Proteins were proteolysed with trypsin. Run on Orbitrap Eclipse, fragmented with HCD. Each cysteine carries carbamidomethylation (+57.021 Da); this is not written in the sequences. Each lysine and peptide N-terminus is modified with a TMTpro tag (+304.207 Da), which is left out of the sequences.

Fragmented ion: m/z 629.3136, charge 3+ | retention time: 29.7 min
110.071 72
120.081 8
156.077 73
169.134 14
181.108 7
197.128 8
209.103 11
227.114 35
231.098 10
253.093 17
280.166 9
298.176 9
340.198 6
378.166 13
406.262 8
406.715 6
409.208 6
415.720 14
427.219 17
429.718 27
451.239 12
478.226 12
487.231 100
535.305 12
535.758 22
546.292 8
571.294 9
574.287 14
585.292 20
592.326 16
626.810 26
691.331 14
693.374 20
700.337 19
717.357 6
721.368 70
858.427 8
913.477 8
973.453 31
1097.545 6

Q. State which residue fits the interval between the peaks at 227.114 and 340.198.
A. The two peaks differ by 113.084; this matches leucine or isoleucine (L/I), residue mass 113.084.

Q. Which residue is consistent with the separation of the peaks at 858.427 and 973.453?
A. The gap comes to 115.026. The residue that fits is aspartate (D), residue mass 115.027.

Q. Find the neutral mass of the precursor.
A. 1884.919 Da; that is (m/z − 1.00728) times 3.

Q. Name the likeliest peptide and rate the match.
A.
  TEGEHDPVTEFIAH (99%)

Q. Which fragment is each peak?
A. 110.071 is imm. H; 120.081 is imm. F; 156.077 is y1; 169.134 is internal PV-CO; 197.128 is internal PV; 209.103 is y2-H2O; 227.114 is y2; 231.098 is internal TE; 253.093 is internal HD; 280.166 is internal PVT-H2O; 298.176 is internal PVT; 340.198 is y3; 378.166 is internal TEF; 406.262 is b1; 427.219 is internal PVTE; 429.718 is b5++; 478.226 is b6-H2O++; 487.231 is b6++; 535.305 is b2; 535.758 is b7++; 574.287 is internal PVTEF; 585.292 is b8++; 592.326 is b3; 626.810 is b9-H2O++; 691.331 is b10-H2O++; 693.374 is a4; 700.337 is b10++; 717.357 is y6; 721.368 is b4; 858.427 is b5; 913.477 is y8; 973.453 is b6

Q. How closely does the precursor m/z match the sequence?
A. Since the calculated m/z is 629.3132, the error works out to +0.6 ppm.

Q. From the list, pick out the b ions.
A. b1, b2, b3, b4, b5, b6, b7, b8 and b10.